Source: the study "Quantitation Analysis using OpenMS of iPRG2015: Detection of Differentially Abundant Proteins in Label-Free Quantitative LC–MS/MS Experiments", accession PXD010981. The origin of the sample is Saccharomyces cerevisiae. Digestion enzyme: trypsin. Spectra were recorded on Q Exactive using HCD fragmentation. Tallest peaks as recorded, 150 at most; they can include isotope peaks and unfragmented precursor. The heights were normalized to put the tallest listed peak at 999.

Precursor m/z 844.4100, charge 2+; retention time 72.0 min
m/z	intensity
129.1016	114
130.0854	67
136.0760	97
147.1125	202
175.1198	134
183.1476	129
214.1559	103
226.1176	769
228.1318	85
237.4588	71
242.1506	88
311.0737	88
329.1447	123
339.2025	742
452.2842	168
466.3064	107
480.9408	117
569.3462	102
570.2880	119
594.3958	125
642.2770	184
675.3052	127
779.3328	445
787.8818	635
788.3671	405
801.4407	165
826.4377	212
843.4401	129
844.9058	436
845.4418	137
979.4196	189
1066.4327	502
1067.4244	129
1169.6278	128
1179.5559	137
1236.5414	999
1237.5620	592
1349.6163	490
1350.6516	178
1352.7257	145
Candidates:
#1 LPQLGLSAEHGC(+57.02)FMK (probable, 90%)
Modifications: carbamidomethylation on C12
Formula: C74H118N20O21S2
Error: -9.9 ppm
Intensity explained: 59%
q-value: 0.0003
Source protein: Trehalose-phosphatase (TPS2, P31688)
Organism: Saccharomyces cerevisiae
Observed mass: 1686.805 Da
Ions assigned: 147.11 y1, 642.28 y5, 779.33 y6, 979.42 y8, 1066.43 y9, 1236.54 y11, 1349.62 y12, 787.88 y14 2+, 339.20 b3, 452.28 b4, 129.10 y1-H2O, 130.09 y1-NH3, 183.15 a2, 214.16 QL-CO internal, 226.12 PQ internal, 242.15 QL internal